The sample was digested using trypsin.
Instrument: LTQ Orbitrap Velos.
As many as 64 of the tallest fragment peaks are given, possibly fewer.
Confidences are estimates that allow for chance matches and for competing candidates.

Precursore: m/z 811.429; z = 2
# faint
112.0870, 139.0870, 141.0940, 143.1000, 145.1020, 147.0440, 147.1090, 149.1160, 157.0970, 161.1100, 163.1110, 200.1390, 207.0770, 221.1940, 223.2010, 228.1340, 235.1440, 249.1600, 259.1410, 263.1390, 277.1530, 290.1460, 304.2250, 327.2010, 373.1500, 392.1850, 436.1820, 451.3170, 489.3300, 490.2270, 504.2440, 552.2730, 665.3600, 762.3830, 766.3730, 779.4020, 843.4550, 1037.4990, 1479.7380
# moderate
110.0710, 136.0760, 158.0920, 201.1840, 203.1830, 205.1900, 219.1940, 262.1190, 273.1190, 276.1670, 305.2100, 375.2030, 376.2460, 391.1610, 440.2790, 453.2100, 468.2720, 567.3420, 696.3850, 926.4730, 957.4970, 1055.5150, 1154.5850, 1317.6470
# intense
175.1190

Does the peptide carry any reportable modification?
Affirmative: an iTRAQ 8-plex tag on the N-terminus.

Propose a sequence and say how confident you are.
1) [iTRAQ8plex]-YVEFNLVYDR, 99%

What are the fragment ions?
mz,ion
112.0870,imm R-NH3
136.0760,imm Y
158.0920,y1-NH3+
175.1190,y1+
200.1390,internal NL-CO
228.1340,internal NL
235.1440,internal VY-CO
262.1190,internal FN
263.1390,internal VY
273.1190,y2-NH3+
290.1460,y2+
305.2100,whole tag
327.2010,internal NLV
373.1500,internal EFN-H2O
375.2030,internal FNL
391.1610,internal EFN
436.1820,y3-NH3+
440.2790,a1+
453.2100,y3+
468.2720,b1+
490.2270,internal VEFN
504.2440,internal EFNL
552.2730,y4+
567.3420,b2+
665.3600,y5+
696.3850,b3+
762.3830,y6-NH3+
779.4020,y6+
843.4550,b4+
926.4730,y7+
957.4970,b5+
1037.4990,y8-H2O+
1055.5150,y8+
1154.5850,y9+

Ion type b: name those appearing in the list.
b1, b2, b3, b4 and b5.

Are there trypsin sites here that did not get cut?
None present.